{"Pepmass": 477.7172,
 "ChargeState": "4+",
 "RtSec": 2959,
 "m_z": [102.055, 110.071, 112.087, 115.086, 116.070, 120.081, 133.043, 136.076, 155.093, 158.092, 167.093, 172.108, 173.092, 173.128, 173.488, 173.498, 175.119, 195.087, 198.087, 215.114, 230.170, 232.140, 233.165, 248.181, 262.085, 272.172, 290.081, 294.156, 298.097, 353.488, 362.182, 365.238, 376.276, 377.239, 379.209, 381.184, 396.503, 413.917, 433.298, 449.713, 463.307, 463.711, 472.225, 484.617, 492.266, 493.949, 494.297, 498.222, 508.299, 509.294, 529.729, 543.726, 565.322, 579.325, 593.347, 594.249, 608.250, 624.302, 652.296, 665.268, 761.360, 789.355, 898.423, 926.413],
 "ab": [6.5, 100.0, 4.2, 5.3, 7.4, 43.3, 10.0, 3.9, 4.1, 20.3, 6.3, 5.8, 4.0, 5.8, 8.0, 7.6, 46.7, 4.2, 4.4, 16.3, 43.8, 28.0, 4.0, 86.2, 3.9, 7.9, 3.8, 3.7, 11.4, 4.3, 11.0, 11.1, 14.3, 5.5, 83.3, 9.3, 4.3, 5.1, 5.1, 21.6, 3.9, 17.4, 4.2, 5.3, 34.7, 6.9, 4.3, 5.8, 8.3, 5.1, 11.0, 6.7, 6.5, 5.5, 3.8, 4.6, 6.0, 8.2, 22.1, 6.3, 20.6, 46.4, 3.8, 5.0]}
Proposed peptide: [+229.1629]-FDC[+57.0215]HHC[+57.0215]ENSLFGR 99%
Modifications: a TMT 6/10/11-plex tag on the N-terminus, carbamidomethylation on C3 and carbamidomethylation on C6; Elemental formula: C78[13C]4H119N24[15N]O24S2; Intensity explained: 66%; Backbone bonds with an ion: 11 of 12; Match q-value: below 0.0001
Assignments: 110.071 [Imm-H], 379.209 [y3], 175.119 [y1], 789.355 [b4], 230.170 [intact tag], 120.081 [Imm-F], 492.266 [b2], 232.140 [y2], 652.296 [b3], 761.360 [a4], 158.092 [y1-NH3], 463.711 [b5^2], 215.114 [y2-NH3], 298.097 [internal C[+57.0215]H], 362.182 [y3-NH3], 133.043 [Imm-C(cam)], 624.302 [a3], 543.726 [b6^2], 102.055 [Imm-E], 665.268 [b8^2], 608.250 [b7^2], 579.325 [y5], 377.239 [b1], 926.413 [b5], 112.087 [Imm-R-NH3], 262.085 [internal C[+57.0215]E-CO], 290.081 [internal C[+57.0215]E], 898.423 [a5]

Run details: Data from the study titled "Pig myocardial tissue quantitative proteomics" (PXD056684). The sample material stems from Sus scrofa domesticus. The digesting enzyme was trypsin. Instrument: Orbitrap Fusion; fragmentation: HCD.